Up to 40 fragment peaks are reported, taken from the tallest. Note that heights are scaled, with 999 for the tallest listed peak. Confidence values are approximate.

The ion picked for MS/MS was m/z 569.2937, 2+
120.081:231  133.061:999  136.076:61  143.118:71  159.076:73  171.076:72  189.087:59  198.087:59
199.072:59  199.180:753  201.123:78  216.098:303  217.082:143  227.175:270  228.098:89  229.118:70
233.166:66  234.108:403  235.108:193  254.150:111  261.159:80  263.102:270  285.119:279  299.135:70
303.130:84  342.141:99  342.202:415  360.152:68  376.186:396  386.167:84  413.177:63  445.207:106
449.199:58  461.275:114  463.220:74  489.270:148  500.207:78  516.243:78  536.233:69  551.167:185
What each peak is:
120.081  immonium F
133.061  y1
159.076  internal SA
171.076  internal ST-H2O
189.087  internal ST
199.180  a2
201.123  internal LS
216.098  y2-H2O
217.082  y2-NH3
227.175  b2
229.118  internal ID
233.166  internal FL-CO
234.108  y2
235.108  internal DF-CO
261.159  internal FL
263.102  internal DF
303.130  y3-H2O
342.202  b3
360.152  y4-H2O
376.186  internal IDF
449.199  y5
461.275  a4
463.220  internal DFLS
489.270  b4
536.233  y6
Ranked matches:
  LIDFLSAGSTN: very strong, 99%
Calculated monoisotopic mass: 1136.5714 Da
Explained intensity: 79%
Bonds covered: 7 of 10
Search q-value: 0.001
Neutral mass: 1136.573 Da
Termini: one end was not made by the enzyme

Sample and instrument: Species sampled: Drosophila melanogaster. The proteins were cleaved with trypsin. Acquisition details: instrument Q Exactive, fragmentation HCD.